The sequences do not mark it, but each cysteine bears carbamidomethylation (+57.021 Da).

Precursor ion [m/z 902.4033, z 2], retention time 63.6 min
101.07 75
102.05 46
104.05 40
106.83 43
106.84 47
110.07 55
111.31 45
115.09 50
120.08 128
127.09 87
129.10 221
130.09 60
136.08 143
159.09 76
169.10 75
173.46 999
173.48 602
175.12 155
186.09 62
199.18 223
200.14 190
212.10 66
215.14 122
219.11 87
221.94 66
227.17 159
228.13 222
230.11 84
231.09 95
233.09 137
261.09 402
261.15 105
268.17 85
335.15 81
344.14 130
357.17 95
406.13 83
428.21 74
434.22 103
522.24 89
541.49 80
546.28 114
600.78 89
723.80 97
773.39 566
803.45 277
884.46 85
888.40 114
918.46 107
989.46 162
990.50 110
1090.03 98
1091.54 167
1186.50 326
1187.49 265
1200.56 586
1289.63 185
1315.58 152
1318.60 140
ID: MELDDPNSEPELVCR (0.90)
Chemical formula: C73H118N20O29S2 | Mass error: +5.8 ppm | Share of listed intensity explained: 28% | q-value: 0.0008 | Precursor neutral mass: 1802.792 Da
What each peak is:
- 175.12: y1
- 335.15: y2
- 434.22: y3
- 773.39: y6
- 989.46: y8
- 1200.56: y10
- 600.78: y10^2+
- 1315.58: y11
- 261.09: b2
- 233.09: a2
- 344.14: int(LDD)
- 102.05: Imm-E
- 104.05: Imm-M

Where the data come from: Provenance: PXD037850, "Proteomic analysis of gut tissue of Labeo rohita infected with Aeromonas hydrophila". The origin of the sample is Labeo rohita. Protease: trypsin. Acquisition: HCD on Orbitrap Fusion.